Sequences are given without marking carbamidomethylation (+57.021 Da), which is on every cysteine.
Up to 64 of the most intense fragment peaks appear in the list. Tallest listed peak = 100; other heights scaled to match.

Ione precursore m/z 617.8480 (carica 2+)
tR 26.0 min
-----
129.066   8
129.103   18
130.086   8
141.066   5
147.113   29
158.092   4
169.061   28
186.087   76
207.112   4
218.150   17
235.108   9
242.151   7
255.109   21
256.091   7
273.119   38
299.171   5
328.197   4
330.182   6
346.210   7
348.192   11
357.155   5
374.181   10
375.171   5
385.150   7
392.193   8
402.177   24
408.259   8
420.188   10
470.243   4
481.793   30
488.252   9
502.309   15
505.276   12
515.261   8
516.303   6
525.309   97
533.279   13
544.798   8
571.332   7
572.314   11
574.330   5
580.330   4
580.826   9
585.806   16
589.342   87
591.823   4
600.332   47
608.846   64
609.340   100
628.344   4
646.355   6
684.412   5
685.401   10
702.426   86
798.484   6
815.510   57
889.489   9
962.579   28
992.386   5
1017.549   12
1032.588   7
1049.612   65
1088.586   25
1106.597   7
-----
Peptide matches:
1. GQSFLLSRQAK | 99%
Chemical formula: C54H91N17O16
Calculated monoisotopic mass: 1233.6830 Da
Precursor error: -1.2 ppm
Explained intensity: 86%
Bond coverage: 9 of 10
Interpreted peaks: 609.340 -> parent-NH3++ | 525.309 -> y9++ | 589.342 -> y5 | 702.426 -> y6 | 186.087 -> b2 | 1049.612 -> y9 | 608.846 -> parent-H2O++ | 815.510 -> y7 | 273.119 -> b3 | 481.793 -> y8++ | 147.113 -> y1 | 169.061 -> b2-NH3 | 962.579 -> y8 | 1088.586 -> b10 | 402.177 -> b4-H2O | 255.109 -> b3-H2O | 129.103 -> y1-H2O | 218.150 -> y2 | 502.309 -> y4 | 1017.549 -> b9 | 572.314 -> y5-NH3 | 348.192 -> int(SFL) | 420.188 -> b4 | 685.401 -> y6-NH3 | 235.108 -> int(SF) | 889.489 -> b8 | 580.826 -> y10-NH3++ | 130.086 -> y1-NH3 | 392.193 -> a4 | 515.261 -> b5-H2O | 408.259 -> y7++ | 544.798 -> b10++ | 346.210 -> y3 | 256.091 -> b3-NH3 | 1032.588 -> y9-NH3 | 571.332 -> y5-H2O | 798.484 -> y7-NH3 | 516.303 -> y9-H2O++ | 646.355 -> b6 | 330.182 -> int(SFL-H2O) | 684.412 -> y6-H2O | 207.112 -> int(SF-CO) | 580.330 -> y10-H2O++ | 158.092 -> a2 | 328.197 -> y3-H2O | 628.344 -> b6-H2O

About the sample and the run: The sample: run type: standard. Fragmentation | HCD. Origin: chemical peptide synthesis.